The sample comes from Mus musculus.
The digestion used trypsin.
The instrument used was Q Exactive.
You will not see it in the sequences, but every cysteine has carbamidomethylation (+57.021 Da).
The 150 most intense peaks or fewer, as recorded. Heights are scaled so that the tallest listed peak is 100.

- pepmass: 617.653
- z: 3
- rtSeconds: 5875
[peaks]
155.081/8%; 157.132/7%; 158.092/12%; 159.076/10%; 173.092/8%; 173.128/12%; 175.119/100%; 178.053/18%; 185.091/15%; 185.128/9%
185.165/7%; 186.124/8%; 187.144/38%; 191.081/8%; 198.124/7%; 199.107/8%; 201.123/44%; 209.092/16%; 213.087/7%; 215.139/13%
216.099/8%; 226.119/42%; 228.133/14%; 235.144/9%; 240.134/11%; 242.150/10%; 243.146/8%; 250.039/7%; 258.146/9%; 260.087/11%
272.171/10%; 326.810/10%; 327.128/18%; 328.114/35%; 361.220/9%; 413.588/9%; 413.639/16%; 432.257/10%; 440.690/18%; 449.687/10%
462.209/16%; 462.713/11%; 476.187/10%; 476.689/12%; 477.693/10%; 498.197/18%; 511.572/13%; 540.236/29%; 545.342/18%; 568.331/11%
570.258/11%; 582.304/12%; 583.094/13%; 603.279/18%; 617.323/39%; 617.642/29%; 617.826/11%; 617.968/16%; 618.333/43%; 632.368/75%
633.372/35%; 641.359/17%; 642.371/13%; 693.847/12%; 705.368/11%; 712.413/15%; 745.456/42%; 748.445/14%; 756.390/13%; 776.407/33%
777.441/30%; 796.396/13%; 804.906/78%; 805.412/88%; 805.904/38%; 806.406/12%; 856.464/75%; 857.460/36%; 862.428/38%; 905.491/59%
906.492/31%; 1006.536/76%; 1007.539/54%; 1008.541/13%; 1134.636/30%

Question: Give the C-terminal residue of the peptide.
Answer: It is arginine (R).

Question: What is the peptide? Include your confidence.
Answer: KNPDDFKTCISLAVSR (99%)

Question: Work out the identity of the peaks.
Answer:
  175.12 y1 +R
  361.22 y3 +VS
  432.26 y4 +A
  545.34 y5 +L
  632.37 y6 +S
  745.46 y7 +I
  905.49 y8 +C
  1006.54 y9 +T
  1134.64 y10 +K
  641.36 y11^2 +F
  756.39 y13^2 +DD
  804.91 y14^2 +P
  243.15 b2 +KN
  570.26 b5 +PDD
  158.09 y1-17
  796.40 y14-17^2
  226.12 b2-17
  240.13 int AVS-18
  258.15 int AVS
  327.13 int NPD
  328.11 int PDD
  603.28 int PDDFK
  633.37 y6 13C
  805.41 y14^2 13C
  906.49 y8 13C
  1007.54 y9 13C
  1008.54 y9 13C2

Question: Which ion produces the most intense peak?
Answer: m/z 175.119 is identified as y1, representing the last residue (R), charge 1+.

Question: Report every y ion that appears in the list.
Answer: y1, y3, y4, y5, y6, y7, y8, y9, y10, y11, y13 and y14.